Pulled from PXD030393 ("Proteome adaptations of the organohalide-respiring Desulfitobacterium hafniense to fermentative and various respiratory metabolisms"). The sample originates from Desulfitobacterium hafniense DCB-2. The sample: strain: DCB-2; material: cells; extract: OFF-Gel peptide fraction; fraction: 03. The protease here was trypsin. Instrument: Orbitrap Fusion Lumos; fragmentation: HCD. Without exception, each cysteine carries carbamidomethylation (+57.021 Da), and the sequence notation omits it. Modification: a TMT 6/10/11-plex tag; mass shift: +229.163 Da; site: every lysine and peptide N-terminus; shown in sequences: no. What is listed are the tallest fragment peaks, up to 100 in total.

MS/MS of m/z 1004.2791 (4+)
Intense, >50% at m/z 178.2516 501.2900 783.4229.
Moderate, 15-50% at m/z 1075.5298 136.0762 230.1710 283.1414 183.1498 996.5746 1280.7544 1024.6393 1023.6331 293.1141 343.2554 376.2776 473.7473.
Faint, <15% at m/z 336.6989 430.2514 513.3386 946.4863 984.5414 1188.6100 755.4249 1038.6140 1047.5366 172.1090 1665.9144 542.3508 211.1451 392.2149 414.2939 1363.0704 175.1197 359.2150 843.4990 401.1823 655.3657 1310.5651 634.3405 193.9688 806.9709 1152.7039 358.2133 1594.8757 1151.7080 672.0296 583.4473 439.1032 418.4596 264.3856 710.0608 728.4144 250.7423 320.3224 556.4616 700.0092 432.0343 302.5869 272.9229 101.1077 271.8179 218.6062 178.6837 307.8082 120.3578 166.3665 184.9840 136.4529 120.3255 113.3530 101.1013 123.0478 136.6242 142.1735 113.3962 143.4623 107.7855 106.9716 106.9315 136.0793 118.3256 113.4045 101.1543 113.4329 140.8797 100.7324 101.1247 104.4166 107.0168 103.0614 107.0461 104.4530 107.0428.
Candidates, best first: {"EAAPGQYEIAPIFTSTNIATDHNQIIM[+15.9949]DTLHK": "90%"}
Elemental formula: C172[13C]8H283N43[15N]2O56S; Monoisotopic mass: 4013.0610 Da; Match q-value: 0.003; From protein: Glutamine synthetase catalytic region (Dhaf_1327, B8G265); Order not fixed by the main ion series: P4-G5, A10-D21, H22-L30
Labelled peaks: 136.0762 immonium Y, 230.1710 intact tag, 283.1414 PGQ internal, 358.2133 PIF internal, 359.2150 b1, 376.2776 y1, 430.2514 b2, 501.2900 b3, 513.3386 y2, 655.3657 b5, 755.4249 a6, 783.4229 b6, 946.4863 b7, 1038.6140 y7-CH4SO, 1047.5366 a8, 1075.5298 b8, 1151.7080 y8-CH4SO, 1152.7039 y8-CH4SO isotope, 1188.6100 b9, 1594.8757 y11